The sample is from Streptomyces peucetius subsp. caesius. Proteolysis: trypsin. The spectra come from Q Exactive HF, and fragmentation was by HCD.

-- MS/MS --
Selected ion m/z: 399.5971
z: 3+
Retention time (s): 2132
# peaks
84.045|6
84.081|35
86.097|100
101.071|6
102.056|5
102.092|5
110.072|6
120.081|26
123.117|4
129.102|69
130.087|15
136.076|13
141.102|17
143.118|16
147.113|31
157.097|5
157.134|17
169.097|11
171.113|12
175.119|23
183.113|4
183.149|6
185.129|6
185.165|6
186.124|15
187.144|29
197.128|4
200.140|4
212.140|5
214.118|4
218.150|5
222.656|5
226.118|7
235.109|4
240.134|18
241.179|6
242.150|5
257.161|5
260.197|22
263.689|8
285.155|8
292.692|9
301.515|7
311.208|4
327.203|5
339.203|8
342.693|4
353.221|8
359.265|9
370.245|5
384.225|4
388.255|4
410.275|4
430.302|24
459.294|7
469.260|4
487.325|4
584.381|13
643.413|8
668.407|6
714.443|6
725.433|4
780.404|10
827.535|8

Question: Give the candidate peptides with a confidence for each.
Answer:
1. [Carbamidomethyl]-LAKLAGGVAVIK (85%)
2. none of these (15%)

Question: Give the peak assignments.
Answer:
- imm. K-NH3, 84.081
- imm. L/I, 86.097
- y1-H2O, 129.102
- y1-NH3, 130.087
- a1, 143.118
- y1, 147.113
- b1, 171.113
- int(GGV), 214.118
- b2, 242.150
- y2, 260.197
- int(AGGV), 285.155
- int(GVAV), 327.203
- b3-NH3, 353.221
- y3, 359.265
- b3, 370.245
- y4, 430.302
- y7, 643.413
- b7, 668.407
- y9, 827.535

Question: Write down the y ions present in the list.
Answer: y1, y2, y3, y4, y7 and y9.

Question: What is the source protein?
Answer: Chaperonin GroEL (groL, A0ABY6I7C9), residues 367 to 378.

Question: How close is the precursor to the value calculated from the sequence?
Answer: Referenced to the computed m/z of 399.5957, the error is +3.5 ppm.

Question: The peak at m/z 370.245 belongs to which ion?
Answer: That peak, m/z 370.245, is b3: the first 3 residues (LAK), charge 1+.